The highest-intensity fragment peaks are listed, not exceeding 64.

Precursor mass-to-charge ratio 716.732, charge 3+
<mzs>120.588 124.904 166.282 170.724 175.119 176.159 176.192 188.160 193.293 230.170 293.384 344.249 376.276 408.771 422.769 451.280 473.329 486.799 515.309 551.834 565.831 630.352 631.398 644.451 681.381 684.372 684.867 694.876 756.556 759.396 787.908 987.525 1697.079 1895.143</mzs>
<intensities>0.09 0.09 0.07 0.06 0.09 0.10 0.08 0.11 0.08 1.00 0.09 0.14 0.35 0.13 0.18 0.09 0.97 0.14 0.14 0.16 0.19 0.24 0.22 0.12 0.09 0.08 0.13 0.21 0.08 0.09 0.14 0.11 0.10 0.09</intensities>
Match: [TMT6plex]-K[TMT6plex]AE[Carbamidomethyl]GAGTEEEGTPK[TMT6plex]
Confidence: fair
Other candidates: none found
Precursor neutral mass: 2147.174 Da
Assignments:
ion	m/z
y1+ +K[TMT6plex]	376.276
y2+ +P	473.329
y4+ +GT	631.398
b3++ +[TMT6plex]-K[TMT6plex]AE[Carbamidomethyl]	422.769
b4++ +G	451.280
b5++ +A	486.799
b6++ +G	515.309
b7++ +T	565.831
b8++ +E	630.352
b9++ +E	694.876
b10++ +E	759.396
b11++ +G	787.908
whole tag	230.170

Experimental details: Sample organism: Mus musculus. Experimental condition: material: spinal cord, Triton X-100 insoluble fraction; extract: 0.5% Triton X-100 insoluble fraction. The proteins had been digested by trypsin. Instrument | Orbitrap Fusion Lumos.